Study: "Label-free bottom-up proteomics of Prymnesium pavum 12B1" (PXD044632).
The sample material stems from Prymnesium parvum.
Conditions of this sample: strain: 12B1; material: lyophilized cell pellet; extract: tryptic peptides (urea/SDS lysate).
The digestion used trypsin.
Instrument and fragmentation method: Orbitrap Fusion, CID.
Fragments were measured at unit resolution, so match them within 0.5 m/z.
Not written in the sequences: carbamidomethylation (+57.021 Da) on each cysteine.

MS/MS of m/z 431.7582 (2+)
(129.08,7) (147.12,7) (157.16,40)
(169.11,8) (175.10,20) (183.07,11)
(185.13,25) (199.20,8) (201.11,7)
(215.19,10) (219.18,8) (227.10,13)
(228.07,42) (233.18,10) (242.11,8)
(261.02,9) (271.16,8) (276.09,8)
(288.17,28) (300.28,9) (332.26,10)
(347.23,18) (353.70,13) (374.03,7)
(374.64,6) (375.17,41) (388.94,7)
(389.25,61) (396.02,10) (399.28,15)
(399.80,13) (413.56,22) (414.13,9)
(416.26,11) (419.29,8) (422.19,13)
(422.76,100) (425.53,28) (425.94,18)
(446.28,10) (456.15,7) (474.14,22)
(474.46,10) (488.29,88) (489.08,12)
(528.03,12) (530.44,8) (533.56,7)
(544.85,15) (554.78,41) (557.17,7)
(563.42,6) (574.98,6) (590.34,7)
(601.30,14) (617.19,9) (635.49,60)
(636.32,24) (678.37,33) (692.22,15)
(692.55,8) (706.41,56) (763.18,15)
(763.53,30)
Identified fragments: {"175.10": "y1", "288.17": "y2", "389.25": "y3", "488.29": "y4", "635.49": "y5", "706.41": "y6", "353.70": "y6++", "763.53": "y7", "157.16": "b2", "228.07": "b3", "375.17": "b4", "271.16": "y2-NH3", "456.15": "b5-H2O", "557.17": "b6-H2O", "129.08": "a2", "347.23": "a4", "446.28": "a5", "422.76": "prec-H2O++", "636.32": "y5 isotope"}
Top candidate: VGAFVTLR (confident)
Molecular formula: C40H67N11O10
Precursor error: -6.2 ppm
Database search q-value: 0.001
Source protein: Major facilitator superfamily (MFS) profile domain-containing protein (AB1Y20_010996, A0AB34IM05)
Protein positions: 76-83
Organism: Prymnesium parvum
Observed mass: 861.502 Da
Stretches of unproven order: none